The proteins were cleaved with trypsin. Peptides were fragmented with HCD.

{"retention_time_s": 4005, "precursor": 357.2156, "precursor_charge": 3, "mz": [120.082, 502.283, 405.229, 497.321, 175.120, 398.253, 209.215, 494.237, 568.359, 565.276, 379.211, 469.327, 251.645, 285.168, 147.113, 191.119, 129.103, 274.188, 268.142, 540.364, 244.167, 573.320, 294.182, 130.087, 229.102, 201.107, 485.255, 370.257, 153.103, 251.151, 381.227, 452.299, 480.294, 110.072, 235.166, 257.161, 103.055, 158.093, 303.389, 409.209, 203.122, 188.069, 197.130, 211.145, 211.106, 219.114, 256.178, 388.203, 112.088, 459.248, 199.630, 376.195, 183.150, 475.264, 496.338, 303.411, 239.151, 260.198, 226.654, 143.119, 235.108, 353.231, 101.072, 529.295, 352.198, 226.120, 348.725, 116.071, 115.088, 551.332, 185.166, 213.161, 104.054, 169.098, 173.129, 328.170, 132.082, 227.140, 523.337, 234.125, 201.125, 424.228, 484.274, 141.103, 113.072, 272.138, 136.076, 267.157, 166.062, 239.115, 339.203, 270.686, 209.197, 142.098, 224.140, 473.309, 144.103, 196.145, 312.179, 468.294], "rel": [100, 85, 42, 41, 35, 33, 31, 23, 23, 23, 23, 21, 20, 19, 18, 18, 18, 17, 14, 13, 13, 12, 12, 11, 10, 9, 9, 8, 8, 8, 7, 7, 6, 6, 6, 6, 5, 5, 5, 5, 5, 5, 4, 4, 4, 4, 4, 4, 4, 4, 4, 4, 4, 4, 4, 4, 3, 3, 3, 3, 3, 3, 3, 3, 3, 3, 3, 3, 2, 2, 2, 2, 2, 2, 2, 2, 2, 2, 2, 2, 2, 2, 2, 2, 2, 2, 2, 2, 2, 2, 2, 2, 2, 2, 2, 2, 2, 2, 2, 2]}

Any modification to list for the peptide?
No.

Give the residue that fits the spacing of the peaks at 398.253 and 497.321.
The residue matching the gap of 99.068 is valine (V), residue mass 99.068.

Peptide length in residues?
9 residues.

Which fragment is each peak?
- 175.120: y1
- 274.188: y2
- 405.229: y3
- 502.283: y4
- 251.645: y4^2
- 573.320: y5
- 285.168: b2
- 398.253: b3
- 199.630: b3^2
- 497.321: b4
- 568.359: b5
- 158.093: y1-NH3
- 256.178: y2-H2O
- 257.161: y2-NH3
- 388.203: y3-NH3
- 484.274: y4-H2O
- 485.255: y4-NH3
- 267.157: b2-H2O
- 268.142: b2-NH3
- 381.227: b3-NH3
- 191.119: b3-NH3^2
- 480.294: b4-NH3
- 551.332: b5-NH3
- 101.072: a1
- 370.257: a3
- 469.327: a4
- 540.364: a5
- 141.103: AP-CO internal
- 169.098: AP internal
- 185.166: LV-CO internal
- 201.107: PM-CO internal
- 213.161: LV internal
- 229.102: PM internal
- 328.170: PMV internal
- 104.054: imm M
- 112.088: imm R-NH3

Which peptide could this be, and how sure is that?
QRLVAPMVR
Assignment confidence: 0.99

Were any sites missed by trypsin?
1 skipped, after R2.

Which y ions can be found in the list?
y1, y2, y3, y4 and y5.

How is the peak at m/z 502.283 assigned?
m/z 502.283 is labelled y4, which refers to the last 4 residues (PMVR), charge 1+.